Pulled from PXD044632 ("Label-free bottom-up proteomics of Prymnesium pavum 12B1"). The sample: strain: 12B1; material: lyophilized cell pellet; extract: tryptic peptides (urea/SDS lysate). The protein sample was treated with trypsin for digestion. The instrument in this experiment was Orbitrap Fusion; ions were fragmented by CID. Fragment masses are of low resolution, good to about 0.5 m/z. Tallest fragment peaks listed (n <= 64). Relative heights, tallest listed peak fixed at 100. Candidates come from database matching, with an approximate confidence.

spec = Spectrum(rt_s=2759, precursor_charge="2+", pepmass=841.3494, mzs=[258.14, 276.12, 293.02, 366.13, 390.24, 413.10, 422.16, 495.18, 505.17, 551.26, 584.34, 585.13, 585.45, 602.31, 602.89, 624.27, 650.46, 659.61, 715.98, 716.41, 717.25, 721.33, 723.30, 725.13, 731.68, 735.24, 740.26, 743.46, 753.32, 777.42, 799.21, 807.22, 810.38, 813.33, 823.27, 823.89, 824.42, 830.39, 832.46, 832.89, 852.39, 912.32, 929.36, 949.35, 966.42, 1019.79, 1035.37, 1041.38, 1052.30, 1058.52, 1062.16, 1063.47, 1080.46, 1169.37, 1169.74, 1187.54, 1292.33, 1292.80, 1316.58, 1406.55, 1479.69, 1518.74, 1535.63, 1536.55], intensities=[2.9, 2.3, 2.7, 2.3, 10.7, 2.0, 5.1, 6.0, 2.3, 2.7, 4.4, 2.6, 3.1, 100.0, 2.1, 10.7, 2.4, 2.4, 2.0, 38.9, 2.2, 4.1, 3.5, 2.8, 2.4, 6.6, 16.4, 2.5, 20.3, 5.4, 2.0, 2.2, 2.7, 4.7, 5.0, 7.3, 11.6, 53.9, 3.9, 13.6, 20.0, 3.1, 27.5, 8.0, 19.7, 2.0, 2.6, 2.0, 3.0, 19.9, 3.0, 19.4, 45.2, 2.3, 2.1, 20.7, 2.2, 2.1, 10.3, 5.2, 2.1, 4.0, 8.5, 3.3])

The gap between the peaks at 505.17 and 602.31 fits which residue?
Observed 97.14, residue mass 97.05, matched to proline (P).

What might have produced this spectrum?
AMYEEEVNNPDNEK (prob. 99%)

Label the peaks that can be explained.
y2-H2O+ (258.14) | y2+ (276.12) | b3+ (366.13) | y3+ (390.24) | b4+ (495.18) | y4+ (505.17) | y5-H2O+ (584.34) | y5+ (602.31) | b5+ (624.27) | y6+ (716.41) | y6+ isotope (717.25) | b6-H2O+ (735.24) | y12++ (740.26) | b6+ (753.32) | y7-NH3+ (813.33) | a7+ (824.42) | y7+ (830.39) | precursor-H2O++ (832.46) | b7+ (852.39) | y8+ (929.36) | b8-NH3+ (949.35) | b8+ (966.42) | y9+ (1058.52) | b9-NH3+ (1063.47) | b9+ (1080.46) | y10+ (1187.54) | y11+ (1316.58) | b12+ (1406.55) | y12+ (1479.69) | b13-NH3+ (1518.74) | b13+ (1535.63) | b13+ isotope (1536.55)

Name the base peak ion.
Assignment for m/z 602.31: y5+, i.e. the last 5 residues (PDNEK), charge 1+.